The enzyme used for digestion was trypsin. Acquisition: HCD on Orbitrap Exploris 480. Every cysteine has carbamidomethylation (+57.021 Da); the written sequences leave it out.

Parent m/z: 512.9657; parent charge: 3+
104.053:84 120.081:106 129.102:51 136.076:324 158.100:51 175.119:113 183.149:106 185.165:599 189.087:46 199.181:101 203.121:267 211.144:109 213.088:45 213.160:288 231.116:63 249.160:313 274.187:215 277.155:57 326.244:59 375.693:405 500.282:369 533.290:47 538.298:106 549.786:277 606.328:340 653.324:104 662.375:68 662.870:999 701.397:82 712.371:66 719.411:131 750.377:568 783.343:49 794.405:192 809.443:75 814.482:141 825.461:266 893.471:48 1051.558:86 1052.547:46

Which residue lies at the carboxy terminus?
Arginine (R).

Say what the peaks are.
175.119 [y1 +R] | 274.187 [y2 +V] | 500.282 [y4 +PE] | 549.786 [y10^2] | 606.328 [y11^2 +I] | 662.870 [y12^2 +L] | 719.411 [y13^2 +I] | 213.160 [b2 +VI] | 326.244 [b3 +L] | 185.165 [a2] | 213.088 [int(DP)]

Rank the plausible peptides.
VILIGNVGRDPEVR
ID confidence: high

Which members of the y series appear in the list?
y1, y2, y4, y10, y11, y12 and y13.

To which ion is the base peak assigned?
m/z: 662.870 | Ion: y12^2 | Description: the last 12 residues (LIGNVGRDPEVR), charge 2+